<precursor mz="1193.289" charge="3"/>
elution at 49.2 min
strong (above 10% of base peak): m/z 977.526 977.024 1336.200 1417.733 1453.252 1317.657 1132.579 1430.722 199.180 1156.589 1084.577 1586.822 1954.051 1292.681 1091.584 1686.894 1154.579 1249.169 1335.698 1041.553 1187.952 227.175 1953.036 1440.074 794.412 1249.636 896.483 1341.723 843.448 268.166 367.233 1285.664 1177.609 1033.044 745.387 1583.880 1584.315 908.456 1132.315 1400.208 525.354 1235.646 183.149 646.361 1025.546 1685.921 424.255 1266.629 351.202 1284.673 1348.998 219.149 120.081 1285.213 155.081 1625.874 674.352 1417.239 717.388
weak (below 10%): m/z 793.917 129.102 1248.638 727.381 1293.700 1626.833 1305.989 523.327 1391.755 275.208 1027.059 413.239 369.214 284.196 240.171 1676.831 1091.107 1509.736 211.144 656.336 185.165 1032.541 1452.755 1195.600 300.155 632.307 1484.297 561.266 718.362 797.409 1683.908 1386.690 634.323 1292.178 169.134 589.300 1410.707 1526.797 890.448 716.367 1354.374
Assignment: LLGEGGFAYSSLAMVEPGIVGVLYEENQEHIKK, probability 90%
Molecular formula: C162H253N39O50S; Explained intensity: 57%; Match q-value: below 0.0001; From protein: exo-alpha-sialidase (Amuc_0625, B2UPI5); Residues: 358-390; Protein's organism: Akkermansia muciniphila; Order taken from the database: G5-F7, M14-V15, P17-I19, G21-V22, N27-E29, H30-I31
Interpreted peaks: 120.08 = imm(F); 129.10 = y1-H2O; 199.18 = a2; 227.18 = b2; 268.17 = internal-PGI; 275.21 = y2; 284.20 = b3; 300.16 = internal-LGE; 367.23 = internal-PGIV; 413.24 = b4; 424.26 = internal-PGIVG; 523.33 = internal-PGIVGV; 525.35 = y4; 646.36 = a7; 656.34 = b7-H2O; 674.35 = b7; 717.39 = a8; 727.38 = b8-H2O; 745.39 = b8; 793.92 = y13^2+; 794.41 = y13^2+ isotope; 843.45 = y14^2+; 890.45 = b9-H2O; 896.48 = y7; 908.46 = b9; 977.02 = y17^2+; 977.53 = y17^2+ isotope; 1025.55 = y8; 1032.54 = y18-H2O^2+; 1033.04 = y18-NH3^2+; 1041.55 = y18^2+; 1154.58 = y9; 1156.59 = y20^2+; 1177.61 = b12-H2O; 1195.60 = b12; 1248.64 = y22^2+; 1266.63 = b13; 1292.18 = y23^2+; 1292.68 = y23^2+ isotope; 1317.66 = y10; 1335.70 = y24^2+; 1336.20 = y24^2+ isotope; 1417.24 = y25^2+; 1430.72 = y11; 1452.76 = y26^2+; 1586.82 = y13; 1953.04 = y17; 1954.05 = y17 isotope

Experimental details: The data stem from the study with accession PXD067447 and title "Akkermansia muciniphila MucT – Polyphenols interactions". Taxon: Akkermansia muciniphila ATCC BAA-835. Conditions of this sample: strain: MucT (ATCC BAA-835); material: cells; medium: basal medium; treatment: vehicle control; time: 21 h. The digest was prepared with trypsin. Recorded with HCD fragmentation (instrument: Orbitrap Exploris 480).